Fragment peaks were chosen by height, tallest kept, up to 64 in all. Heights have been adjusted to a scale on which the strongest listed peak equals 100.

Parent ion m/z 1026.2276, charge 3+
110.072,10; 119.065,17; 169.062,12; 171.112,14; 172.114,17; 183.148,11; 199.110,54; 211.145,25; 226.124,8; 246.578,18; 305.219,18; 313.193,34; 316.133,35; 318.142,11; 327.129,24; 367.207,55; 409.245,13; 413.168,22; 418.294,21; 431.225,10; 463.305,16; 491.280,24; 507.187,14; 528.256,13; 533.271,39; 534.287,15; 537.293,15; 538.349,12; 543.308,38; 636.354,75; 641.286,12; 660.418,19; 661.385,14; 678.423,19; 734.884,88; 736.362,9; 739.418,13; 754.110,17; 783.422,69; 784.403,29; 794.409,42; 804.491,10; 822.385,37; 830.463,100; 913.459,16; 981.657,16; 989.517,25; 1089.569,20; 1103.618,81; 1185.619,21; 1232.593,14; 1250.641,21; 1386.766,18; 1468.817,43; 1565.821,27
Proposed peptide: [TMTpro]-LLEGSLGEPTPLPPPTSQQPPVGAPHR
Reliability: fairly high, 90%
Next best: none
Modified residues: a TMTpro tag on the N-terminus; Precursor error: -2.2 ppm; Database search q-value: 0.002; Taxon: Homo sapiens
Assigned peaks:
110.072,10 "Imm-H"; 119.065,17 "?"; 169.062,12 "?"; 171.112,14 "?"; 172.114,17 "?"; 183.148,11 "?"; 199.110,54 "?"; 211.145,25 "?"; 226.124,8 "?"; 246.578,18 "?"; 305.219,18 "?"; 313.193,34 "?"; 316.133,35 "?"; 318.142,11 "?"; 327.129,24 "?"; 367.207,55 "y7 2+"; 409.245,13 "int PTPL"; 413.168,22 "?"; 418.294,21 "b1"; 431.225,10 "?"; 463.305,16 "?"; 491.280,24 "?"; 507.187,14 "?"; 528.256,13 "?"; 533.271,39 "?"; 534.287,15 "?"; 537.293,15 "y5"; 538.349,12 "?"; 543.308,38 "?"; 636.354,75 "y6"; 641.286,12 "?"; 660.418,19 "b3"; 661.385,14 "?"; 678.423,19 "?"; 734.884,88 "y14 2+"; 736.362,9 "?"; 739.418,13 "?"; 754.110,17 "?"; 783.422,69 "y15 2+"; 784.403,29 "?"; 794.409,42 "?"; 804.491,10 "b5"; 822.385,37 "?"; 830.463,100 "y8"; 913.459,16 "?"; 981.657,16 "?"; 989.517,25 "?"; 1089.569,20 "?"; 1103.618,81 "b8"; 1185.619,21 "?"; 1232.593,14 "?"; 1250.641,21 "?"; 1386.766,18 "?"; 1468.817,43 "?"; 1565.821,27 "y15"

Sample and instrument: In terms of species, the sample is from Homo sapiens. The sample: run type: fraction series; material: spinal cord tissue; extract: high-pH reversed-phase peptide fraction; fraction: 87. The protease here was trypsin. Fragment spectra were generated by HCD and measured on Orbitrap Astral.